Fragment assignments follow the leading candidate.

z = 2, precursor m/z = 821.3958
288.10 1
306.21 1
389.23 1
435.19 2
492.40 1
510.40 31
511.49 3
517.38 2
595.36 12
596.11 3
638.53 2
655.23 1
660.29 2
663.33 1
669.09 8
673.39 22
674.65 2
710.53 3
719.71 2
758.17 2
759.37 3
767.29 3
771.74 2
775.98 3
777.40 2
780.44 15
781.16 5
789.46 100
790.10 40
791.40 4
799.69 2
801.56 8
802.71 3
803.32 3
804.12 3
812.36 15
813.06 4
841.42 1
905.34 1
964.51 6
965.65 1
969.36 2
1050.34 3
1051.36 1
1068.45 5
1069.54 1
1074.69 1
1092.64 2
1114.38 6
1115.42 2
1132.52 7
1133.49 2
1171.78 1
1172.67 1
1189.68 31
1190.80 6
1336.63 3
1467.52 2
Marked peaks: 306.21: b3, 435.19: b4-H2O, 510.40: y4, 511.49: y4 isotope, 595.36: y9^2, 660.29: b6-H2O, 669.09: y10^2, 673.39: y5, 710.53: y11-H2O^2, 801.56: y6, 802.71: y6 isotope, 812.36: precursor-H2O^2, 841.42: b7, 964.51: y7, 965.65: y7 isotope, 969.36: b8, 1092.64: y8, 1132.52: b9, 1133.49: b9 isotope, 1189.68: y9, 1190.80: y9 isotope, 1336.63: y10
Top hit: M(+15.99)GTFPQYKYPHTR
P(correct): 99%
Lower-ranked matches: -
Mods: oxidation on M1 | Elemental formula: C75H108N20O20S | Explained intensity: 42% | Bond coverage: 7 of 12 | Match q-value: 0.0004 | Source protein: Aldehyde-alcohol dehydrogenase (adhE, A0A136WFY6) | Residues: 777-789

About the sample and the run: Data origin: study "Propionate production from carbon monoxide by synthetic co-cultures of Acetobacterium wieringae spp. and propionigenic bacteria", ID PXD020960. The study covers Acetobacterium wieringae and Anaerotignum neopropionicum DSM 3847. Sample details: strain: Acetobacterium wieringae strain JM + Anaerotignum neopropionicum DSM 3847; material: cell pellet; treatment: carbon monoxide with 20 mM acetate; medium: basal medium with 1 mM formate, 0.1 g/L yeast extract, 20 mM acetate, CO/N2/CO2 (50:30:20) headspace; time: day 15; extract: SDS lysate, in-gel trypsin digest; fraction: gel slice 1. Cleaved with trypsin. Instrument and fragmentation method: LTQ Orbitrap, CID. MS2 resolution: low (0.5 m/z tolerance).